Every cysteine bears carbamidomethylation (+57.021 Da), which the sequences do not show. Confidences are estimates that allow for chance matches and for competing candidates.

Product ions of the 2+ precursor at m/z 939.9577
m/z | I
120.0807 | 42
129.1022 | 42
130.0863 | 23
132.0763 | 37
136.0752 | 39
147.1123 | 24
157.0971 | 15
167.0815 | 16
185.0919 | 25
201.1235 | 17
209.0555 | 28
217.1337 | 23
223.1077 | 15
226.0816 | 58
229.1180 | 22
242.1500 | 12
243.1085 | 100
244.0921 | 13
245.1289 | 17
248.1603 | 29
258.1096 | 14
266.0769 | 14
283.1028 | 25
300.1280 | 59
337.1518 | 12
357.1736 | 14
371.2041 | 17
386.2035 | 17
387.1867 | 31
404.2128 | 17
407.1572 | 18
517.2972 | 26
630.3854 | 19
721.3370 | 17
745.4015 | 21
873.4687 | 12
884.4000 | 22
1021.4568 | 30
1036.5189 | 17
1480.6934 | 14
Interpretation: NQGVSDELYQDLLQEK (prob. 0.99)
Modifications: none; Formula: C80H127N21O31; Precursor mass error: +0.1 ppm; Cleavages seen: 10 of 15; Protein: Insulinase (Peptidase family M16) (PMI2840, B4EZ80); Organism: Proteus mirabilis; Precursor neutral mass: 1877.901 Da; Residues whose order the peaks leave open: N1-Q2, S5-L8, Q14-E15
Matched peaks: y(1)-H2O = 129.1022; y(1)-NH3 = 130.0863; Y immonium = 136.0752; y(1) = 147.1123; int GV = 157.0971; int DL-CO = 201.1235; b(2)-NH3 = 226.0816; int DL = 229.1180; int LQ = 242.1500; b(2) = 243.1085; int QD = 244.0921; int QE = 258.1096; b(3)-NH3 = 283.1028; b(3) = 300.1280; int QDL = 357.1736; y(3)-H2O = 386.2035; y(3)-NH3 = 387.1867; y(3) = 404.2128; int YQD = 407.1572; y(4) = 517.2972; y(5) = 630.3854; y(6) = 745.4015; y(7) = 873.4687; y(8) = 1036.5189; y(12) = 1480.6934

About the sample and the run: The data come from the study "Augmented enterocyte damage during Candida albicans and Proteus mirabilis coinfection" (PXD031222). The study covers Candida albicans and Proteus mirabilis HI4320. Sample details: strain: HI4320; medium: KBM cell culture medium; treatment: none (unconditioned medium); time: 5 h. The digesting enzyme was trypsin. Which instrument? Q Exactive HF.